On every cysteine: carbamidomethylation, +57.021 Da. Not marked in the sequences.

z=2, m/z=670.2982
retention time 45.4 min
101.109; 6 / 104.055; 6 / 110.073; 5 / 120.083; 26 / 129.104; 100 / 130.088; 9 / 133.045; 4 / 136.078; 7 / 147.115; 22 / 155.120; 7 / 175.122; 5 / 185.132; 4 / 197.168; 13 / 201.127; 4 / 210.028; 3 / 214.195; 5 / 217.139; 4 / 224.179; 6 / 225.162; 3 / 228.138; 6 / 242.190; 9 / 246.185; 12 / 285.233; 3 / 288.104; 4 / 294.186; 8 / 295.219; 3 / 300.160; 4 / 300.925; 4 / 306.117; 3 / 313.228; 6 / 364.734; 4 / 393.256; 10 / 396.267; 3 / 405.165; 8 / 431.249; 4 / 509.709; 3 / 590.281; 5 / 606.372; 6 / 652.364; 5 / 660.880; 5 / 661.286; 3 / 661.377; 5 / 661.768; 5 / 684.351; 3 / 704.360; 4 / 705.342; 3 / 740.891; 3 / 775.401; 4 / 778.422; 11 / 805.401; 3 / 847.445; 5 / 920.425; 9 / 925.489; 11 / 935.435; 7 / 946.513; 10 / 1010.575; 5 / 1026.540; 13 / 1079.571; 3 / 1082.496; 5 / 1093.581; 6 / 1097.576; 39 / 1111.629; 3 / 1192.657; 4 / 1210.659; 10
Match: CPFCASWHFK (0.99)
Theoretical neutral mass: 1338.5638 Da
Intensity explained: 42%
Backbone bonds with an ion: 8 of 9
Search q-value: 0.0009
Precursor neutral mass: 1338.582 Da
Residues whose order the peaks leave open: S6-W7
Assigned peaks:
- 101.109: Imm-K
- 110.073: Imm-H
- 120.083: Imm-F
- 129.104: y1-H2O
- 130.088: y1-NH3
- 133.045: a1
- 147.115: y1
- 294.186: y2
- 405.165: b3
- 431.249: y3
- 590.281: y9^2
- 661.286: precursor-H2O^2
- 704.360: y5
- 775.401: y6
- 935.435: y7
- 1082.496: y8
Probably co-isolated: KIATFGDNVFVK (2+, m/z 669.88): b2 242.190, y2 246.185, b3 313.228, y3 393.256, y5 606.372, y7 778.422, b8 847.445, y8 925.489, b9 946.513, y9 1026.540, b10 1093.581, y10 1097.576, b11 1192.657, y11 1210.659

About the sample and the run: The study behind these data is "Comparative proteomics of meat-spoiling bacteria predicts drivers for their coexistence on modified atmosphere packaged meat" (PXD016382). Recorded for this sample: material: bacterial cells; medium: meat simulation medium; time: exponential growth phase. The peptides result from digestion with trypsin. Instrument: Q Exactive HF-X; fragmentation: HCD.